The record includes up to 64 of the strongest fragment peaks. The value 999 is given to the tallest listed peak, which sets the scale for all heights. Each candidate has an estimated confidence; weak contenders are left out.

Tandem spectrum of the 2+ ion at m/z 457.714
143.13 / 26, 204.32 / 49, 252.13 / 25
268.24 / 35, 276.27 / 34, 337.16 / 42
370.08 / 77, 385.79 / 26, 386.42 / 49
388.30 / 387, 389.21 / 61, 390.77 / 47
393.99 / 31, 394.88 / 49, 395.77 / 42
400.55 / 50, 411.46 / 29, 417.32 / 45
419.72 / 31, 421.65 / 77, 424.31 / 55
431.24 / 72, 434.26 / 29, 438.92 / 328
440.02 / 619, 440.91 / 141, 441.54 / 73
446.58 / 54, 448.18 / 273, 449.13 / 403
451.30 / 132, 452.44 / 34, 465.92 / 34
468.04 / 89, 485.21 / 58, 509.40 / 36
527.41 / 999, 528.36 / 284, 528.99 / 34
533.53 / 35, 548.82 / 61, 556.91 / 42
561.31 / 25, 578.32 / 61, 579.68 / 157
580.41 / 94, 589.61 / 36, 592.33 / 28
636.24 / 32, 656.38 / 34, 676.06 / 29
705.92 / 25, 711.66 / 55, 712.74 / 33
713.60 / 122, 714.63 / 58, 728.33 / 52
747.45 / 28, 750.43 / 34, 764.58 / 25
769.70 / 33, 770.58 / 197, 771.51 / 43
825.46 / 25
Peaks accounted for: 204.32 [y(2)], 388.30 [b(5)], 389.21 [b(5) iso1], 449.13 [p-H2O^2], 485.21 [b(6)], 509.40 [y(5)-H2O], 527.41 [y(5)], 528.36 [y(5) iso1], 713.60 [y(7)], 714.63 [y(7) iso1], 750.43 [b(9)-H2O], 770.58 [y(8)], 771.51 [y(8) iso1]
Top candidate: SGGGEPPEGK [0.99]
Calculated monoisotopic mass: 913.4141 Da
Cleavages seen: 5 of 9
Protein: Superoxide dismutase (SELMODRAFT_231474, D8RG13)
Species: Selaginella moellendorffii

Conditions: Sampled organism(s): Selaginella moellendorffii. Experimental condition: run type: fraction series; material: green tissue; extract: native protein extract, size exclusion chromatography; fraction: SEC fraction 26. Digestion protease: trypsin. MS used: Orbitrap Fusion Lumos. Low-resolution MS/MS; allow 0.5 m/z on fragment masses.